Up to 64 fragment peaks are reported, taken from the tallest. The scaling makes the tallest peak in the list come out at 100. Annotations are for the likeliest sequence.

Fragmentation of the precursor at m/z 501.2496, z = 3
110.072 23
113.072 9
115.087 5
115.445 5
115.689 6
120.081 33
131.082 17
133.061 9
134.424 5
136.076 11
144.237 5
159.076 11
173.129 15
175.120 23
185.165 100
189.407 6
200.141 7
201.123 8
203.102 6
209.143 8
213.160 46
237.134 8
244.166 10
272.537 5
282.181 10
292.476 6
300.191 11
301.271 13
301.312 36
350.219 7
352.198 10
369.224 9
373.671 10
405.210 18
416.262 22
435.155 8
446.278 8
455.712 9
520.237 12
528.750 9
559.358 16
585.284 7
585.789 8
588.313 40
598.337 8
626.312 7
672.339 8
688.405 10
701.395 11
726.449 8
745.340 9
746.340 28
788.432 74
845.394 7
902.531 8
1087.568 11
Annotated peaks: 175.12 [y1 +R], 405.21 [y3 +TE], 520.24 [y4 +D], 746.34 [y6 +PQ[Deamidated]], 373.67 [y6²⁺], 845.39 [y7 +V], 672.34 [y11²⁺], 159.08 [b2 +GT], 131.08 [a2], 350.22 [internal LHV], 352.20 [internal TLH], 110.07 [imm. H], 120.08 [imm. F]
Suggested sequence: GTFTLHVPQ[Deamidated]DTER (firm)
PTMs: deamidation on Q9 | Calculated monoisotopic mass: 1500.7209 Da | Error: +4.1 ppm | Bond coverage: 6 of 12 | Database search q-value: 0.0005 | Residues whose order the peaks leave open: G1-T2, F3-H6, P8-Q9, T11-E12

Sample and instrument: The sample derives from Homo sapiens. Enzyme used for proteolysis: trypsin. Data were collected with HCD fragmentation on Q Exactive HF-X.